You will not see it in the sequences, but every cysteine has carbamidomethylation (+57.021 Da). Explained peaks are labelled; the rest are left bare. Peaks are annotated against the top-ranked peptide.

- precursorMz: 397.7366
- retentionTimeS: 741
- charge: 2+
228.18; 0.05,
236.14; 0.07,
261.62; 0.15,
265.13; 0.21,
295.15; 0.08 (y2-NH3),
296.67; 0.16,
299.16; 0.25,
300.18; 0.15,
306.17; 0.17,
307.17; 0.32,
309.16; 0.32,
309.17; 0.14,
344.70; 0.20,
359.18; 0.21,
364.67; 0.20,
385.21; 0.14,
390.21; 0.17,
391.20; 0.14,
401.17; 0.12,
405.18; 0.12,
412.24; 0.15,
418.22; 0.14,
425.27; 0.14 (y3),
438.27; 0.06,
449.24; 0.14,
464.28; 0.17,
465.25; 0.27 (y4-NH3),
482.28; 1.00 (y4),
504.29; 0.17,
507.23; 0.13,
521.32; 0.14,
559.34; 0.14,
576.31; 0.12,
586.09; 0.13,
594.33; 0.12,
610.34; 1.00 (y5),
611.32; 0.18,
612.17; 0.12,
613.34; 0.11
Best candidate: ALQGLHR
ID confidence: good
Lower-ranked matches: none
Modifications: none
Theoretical neutral mass: 793.4559 Da
Explained intensity: 32%
Bond coverage: 3 of 6
Organism: Caulobacter vibrioides
Measured neutral mass: 793.459 Da
Order not fixed by the main ion series: A1-L2, L5-R7

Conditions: In terms of species, the sample is from Caulobacter vibrioides NA1000. Sample details: strain: NA1000; medium: PYE. Enzyme: trypsin. The spectra were recorded on timsTOF Pro.